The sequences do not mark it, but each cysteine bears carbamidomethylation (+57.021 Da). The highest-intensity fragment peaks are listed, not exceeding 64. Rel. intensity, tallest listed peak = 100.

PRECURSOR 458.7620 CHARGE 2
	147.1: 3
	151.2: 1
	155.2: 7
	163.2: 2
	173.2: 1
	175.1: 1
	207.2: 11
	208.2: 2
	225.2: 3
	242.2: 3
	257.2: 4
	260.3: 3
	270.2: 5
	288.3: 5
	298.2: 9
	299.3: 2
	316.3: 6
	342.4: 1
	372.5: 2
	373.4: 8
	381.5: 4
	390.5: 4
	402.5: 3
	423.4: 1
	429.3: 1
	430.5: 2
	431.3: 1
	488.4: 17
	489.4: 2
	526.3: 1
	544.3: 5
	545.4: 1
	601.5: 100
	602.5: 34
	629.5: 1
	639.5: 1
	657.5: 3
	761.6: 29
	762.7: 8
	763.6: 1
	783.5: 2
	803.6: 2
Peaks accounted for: 147.1 is y_1 +K, 260.3 is y_2 +L, 373.4 is y_3 +I, 488.4 is y_4 +D, 601.5 is y_5 +L, 761.6 is y_6 +C, 381.5 is y_6^2+, 316.3 is b_2 +(ac)-IC, 544.3 is b_4 +LD, 657.5 is b_5 +I, 298.2 is b_2-H2O, 288.3 is a_2, 489.4 is y_4 iso1, 545.4 is b_4 iso1, 602.5 is y_5 iso1, 762.7 is y_6 iso1
Ranked matches:
  (ac)-ICLDILK | 0.75

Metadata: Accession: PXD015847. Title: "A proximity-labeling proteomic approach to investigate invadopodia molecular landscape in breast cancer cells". Taxon: Homo sapiens. Digestion enzyme: trypsin. The spectra were recorded on LTQ Orbitrap Velos. MS2 resolution: low (0.5 m/z tolerance).